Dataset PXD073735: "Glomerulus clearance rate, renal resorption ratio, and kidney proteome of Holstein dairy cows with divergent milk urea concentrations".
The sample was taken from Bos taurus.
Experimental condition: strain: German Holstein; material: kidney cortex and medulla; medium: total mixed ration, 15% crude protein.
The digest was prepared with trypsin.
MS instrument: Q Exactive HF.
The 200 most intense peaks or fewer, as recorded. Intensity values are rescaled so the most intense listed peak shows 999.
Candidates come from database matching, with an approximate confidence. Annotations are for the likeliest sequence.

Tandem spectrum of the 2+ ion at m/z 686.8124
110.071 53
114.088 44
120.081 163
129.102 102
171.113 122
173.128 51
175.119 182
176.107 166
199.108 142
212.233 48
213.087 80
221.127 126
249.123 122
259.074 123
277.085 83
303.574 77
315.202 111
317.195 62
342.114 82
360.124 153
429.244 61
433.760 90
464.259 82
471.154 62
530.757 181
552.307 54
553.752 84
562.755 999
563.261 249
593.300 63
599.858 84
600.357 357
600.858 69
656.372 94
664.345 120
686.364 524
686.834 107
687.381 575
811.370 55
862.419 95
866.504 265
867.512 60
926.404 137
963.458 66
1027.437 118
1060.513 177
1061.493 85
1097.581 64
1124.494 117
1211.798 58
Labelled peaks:
- Imm-F, 120.081
- int(TP-28), 171.113
- y1, 175.119
- int(TP), 199.108
- a2, 221.127
- b2, 249.123
- y3, 317.195
- y4, 464.259
- y10-64(2+), 530.757
- y10-18(2+), 553.752
- y10(2+), 562.755
- y10(2+) 13C, 563.261
- y5, 593.300
- y6, 664.345
- y7, 811.370
- y8, 926.404
- y9, 1027.437
- y10, 1124.494
Potential peptides:
1. FTPTDM[Oxidation]AEFAAR [99%]
Formula: C60H89N15O20S
Theoretical neutral mass: 1371.6129 Da
Error: -1.9 ppm
Cleavages seen: 9 of 11
Source protein: 3-ketoacyl-CoA thiolase, mitochondrial (ACAA2, Q3T0R7)
Protein positions: 27-38
Residues the ladder does not order: F1-T2